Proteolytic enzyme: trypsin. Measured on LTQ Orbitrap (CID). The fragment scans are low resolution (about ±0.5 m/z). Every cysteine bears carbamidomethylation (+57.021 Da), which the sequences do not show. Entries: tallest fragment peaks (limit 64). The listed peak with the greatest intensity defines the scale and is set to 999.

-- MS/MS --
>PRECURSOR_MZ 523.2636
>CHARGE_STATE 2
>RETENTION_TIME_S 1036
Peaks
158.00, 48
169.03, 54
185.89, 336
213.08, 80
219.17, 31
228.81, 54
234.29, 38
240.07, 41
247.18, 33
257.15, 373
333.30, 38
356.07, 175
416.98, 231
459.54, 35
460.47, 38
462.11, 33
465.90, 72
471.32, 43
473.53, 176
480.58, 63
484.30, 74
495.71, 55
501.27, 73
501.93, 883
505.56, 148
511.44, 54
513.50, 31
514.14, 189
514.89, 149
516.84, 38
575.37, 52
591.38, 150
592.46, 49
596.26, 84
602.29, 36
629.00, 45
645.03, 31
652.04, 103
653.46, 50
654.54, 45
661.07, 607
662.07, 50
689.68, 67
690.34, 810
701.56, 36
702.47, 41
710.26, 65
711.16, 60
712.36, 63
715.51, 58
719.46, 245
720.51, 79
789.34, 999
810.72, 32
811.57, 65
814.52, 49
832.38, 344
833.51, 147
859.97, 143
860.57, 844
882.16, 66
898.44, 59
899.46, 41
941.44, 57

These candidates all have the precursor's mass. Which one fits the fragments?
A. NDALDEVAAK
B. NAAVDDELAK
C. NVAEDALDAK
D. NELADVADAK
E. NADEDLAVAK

Select B (NAAVDDELAK). b and y ion matches: 3 for A, 12 for B, 6 for C, 4 for D and 5 for E.

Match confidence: 99%
Ions assigned:
- 158.00: a2
- 169.03: b2-NH3
- 185.89: b2
- 240.07: b3-NH3
- 257.15: b3
- 356.07: b4
- 471.32: b5
- 514.14: precursor-H2O^2+
- 575.37: y5
- 690.34: y6
- 789.34: y7
- 860.57: y8